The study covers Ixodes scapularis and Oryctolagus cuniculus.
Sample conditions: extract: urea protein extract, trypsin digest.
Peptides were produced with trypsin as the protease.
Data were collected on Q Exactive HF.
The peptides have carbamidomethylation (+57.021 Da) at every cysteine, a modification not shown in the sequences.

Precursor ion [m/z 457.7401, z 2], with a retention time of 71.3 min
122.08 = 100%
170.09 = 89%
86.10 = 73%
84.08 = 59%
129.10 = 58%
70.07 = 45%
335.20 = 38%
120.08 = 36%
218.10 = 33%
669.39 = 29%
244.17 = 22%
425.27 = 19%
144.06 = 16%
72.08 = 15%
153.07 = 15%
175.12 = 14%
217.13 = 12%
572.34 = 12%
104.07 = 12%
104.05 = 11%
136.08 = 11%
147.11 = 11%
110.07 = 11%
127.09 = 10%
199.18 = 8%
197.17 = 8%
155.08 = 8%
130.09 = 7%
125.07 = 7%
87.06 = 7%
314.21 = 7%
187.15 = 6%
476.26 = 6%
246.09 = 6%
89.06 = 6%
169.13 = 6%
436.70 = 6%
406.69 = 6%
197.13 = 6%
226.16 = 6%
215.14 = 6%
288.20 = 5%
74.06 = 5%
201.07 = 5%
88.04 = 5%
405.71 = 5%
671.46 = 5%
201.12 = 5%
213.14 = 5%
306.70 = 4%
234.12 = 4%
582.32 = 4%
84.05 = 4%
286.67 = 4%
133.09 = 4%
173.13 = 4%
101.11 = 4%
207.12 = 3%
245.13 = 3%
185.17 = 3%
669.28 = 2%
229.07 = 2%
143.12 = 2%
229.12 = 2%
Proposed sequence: NMPFHIR (confident)
Mods: none
Chemical formula: C41H63N13O9S
Monoisotopic mass: 913.4592 Da
Precursor error: +7.0 ppm
Matched intensity: 36%
Neutral mass: 913.466 Da
Order taken from the database: N1-M2
Annotated peaks: imm L/I (86.10) | imm P (70.07) | y5(2+) (335.20) | imm F (120.08) | a2 (218.10) | y5 (669.39) | y3 (425.27) | y1 (175.12) | y4 (572.34) | imm M (104.05) | imm H (110.07) | a1 (87.06) | b2 (246.09) | y2 (288.20) | y4(2+) (286.67) | b2-NH3 (229.07)